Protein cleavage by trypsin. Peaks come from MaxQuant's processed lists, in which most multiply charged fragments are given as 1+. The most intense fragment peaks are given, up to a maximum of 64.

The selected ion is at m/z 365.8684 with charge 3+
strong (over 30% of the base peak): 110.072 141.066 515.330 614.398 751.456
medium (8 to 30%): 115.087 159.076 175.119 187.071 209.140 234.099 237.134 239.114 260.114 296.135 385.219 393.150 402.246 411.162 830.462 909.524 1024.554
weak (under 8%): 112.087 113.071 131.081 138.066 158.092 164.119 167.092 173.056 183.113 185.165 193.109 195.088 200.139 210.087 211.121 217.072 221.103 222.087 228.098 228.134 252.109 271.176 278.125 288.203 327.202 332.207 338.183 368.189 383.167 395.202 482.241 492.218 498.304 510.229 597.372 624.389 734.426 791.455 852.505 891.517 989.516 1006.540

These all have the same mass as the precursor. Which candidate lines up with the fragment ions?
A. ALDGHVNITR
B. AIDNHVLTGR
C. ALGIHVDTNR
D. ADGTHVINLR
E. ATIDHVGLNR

Option D: ADGTHVINLR. Matched ions (b and y): 2 for A, 2 for B, 2 for C, 10 for D and 3 for E.

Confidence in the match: 0.99
Fragment matches: 110.072 [immonium H]; 112.087 [immonium R-NH3]; 158.092 [y1-NH3]; 159.076 [a2]; 173.056 [internal-DG]; 175.119 [y1]; 187.071 [b2]; 200.139 [internal-IN-CO]; 209.140 [internal-HV-CO]; 211.121 [internal-TH-CO]; 221.103 [internal-TH-H2O]; 228.134 [internal-IN]; 237.134 [internal-HV]; 239.114 [internal-TH]; 271.176 [y2-NH3]; 278.125 [internal-GTH-H2O]; 288.203 [y2]; 296.135 [internal-GTH]; 327.202 [internal-VIN]; 338.183 [internal-THV]; 385.219 [y3-NH3]; 395.202 [internal-GTHV]; 402.246 [y3]; 411.162 [internal-DGTH]; 498.304 [y4-NH3]; 515.330 [y4]; 597.372 [y5-NH3]; 614.398 [y5]; 734.426 [y6-NH3]; 751.456 [y6]; 852.505 [y7]; 891.517 [y8-H2O]; 909.524 [y8]; 1006.540 [y9-H2O]; 1024.554 [y9]